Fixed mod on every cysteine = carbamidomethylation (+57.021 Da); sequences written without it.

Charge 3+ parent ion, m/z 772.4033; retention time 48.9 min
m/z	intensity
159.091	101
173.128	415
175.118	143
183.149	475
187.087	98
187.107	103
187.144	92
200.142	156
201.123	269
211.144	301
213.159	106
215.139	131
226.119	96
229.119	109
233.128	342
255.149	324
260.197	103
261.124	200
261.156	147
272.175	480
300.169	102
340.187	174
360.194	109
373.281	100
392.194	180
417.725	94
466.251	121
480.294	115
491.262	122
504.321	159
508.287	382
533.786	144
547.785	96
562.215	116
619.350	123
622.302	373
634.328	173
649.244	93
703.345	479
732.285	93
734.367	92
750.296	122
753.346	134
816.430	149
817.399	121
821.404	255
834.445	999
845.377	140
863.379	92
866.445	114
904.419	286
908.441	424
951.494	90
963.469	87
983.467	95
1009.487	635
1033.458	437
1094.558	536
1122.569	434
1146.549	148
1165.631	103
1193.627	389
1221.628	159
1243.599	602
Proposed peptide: SIAVHPTQPYVLTSSDDMLIK
P(correct): 99%
Mods: none | Chemical formula: C103H167N25O33S | Calculated monoisotopic mass: 2314.1879 Da | Precursor error: +0.1 ppm | Intensity explained: 51% | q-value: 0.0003 | Precursor neutral mass: 2314.188 Da
Peak identities: 260.197 = y2 +IK, 373.281 = y3 +L, 187.144 = y3 2+, 504.321 = y4 +M, 619.350 = y5 +D, 734.367 = y6 +D, 821.404 = y7 +S, 908.441 = y8 +S, 1009.487 = y9 +T, 1122.569 = y10 +L, 1221.628 = y11 +V, 201.123 = b2 +SI, 508.287 = b5 +AVH, 834.445 = b8 +PTQ, 417.725 = b8 2+, 466.251 = b9 2+ +P, 1094.558 = b10 +Y, 547.785 = b10 2+, 1193.627 = b11 +V, 816.430 = b8-H2O, 173.128 = a2, 480.294 = a5, 1165.631 = a11, 213.159 = internal VL, 215.139 = internal LT, 226.119 = internal QP, 233.128 = internal PY-CO, 261.124 = internal PY, 360.194 = internal PYV
Probable co-eluting peptide: WLPLESNPDVMNK [z=2] - 261.156 = y2, 300.169 = b2, 392.194 = y3, 491.262 = y4, 703.345 = y6, 904.419 = y8, 1033.458 = y9, 1146.549 = y10, 1243.599 = y11

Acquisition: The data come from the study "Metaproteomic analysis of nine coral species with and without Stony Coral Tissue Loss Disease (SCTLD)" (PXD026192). Recorded for this sample: organism: Dichocoenia stokesii; material: coral nubbin (tissue with skeleton). The digestion used trypsin. Run on Orbitrap Fusion Lumos.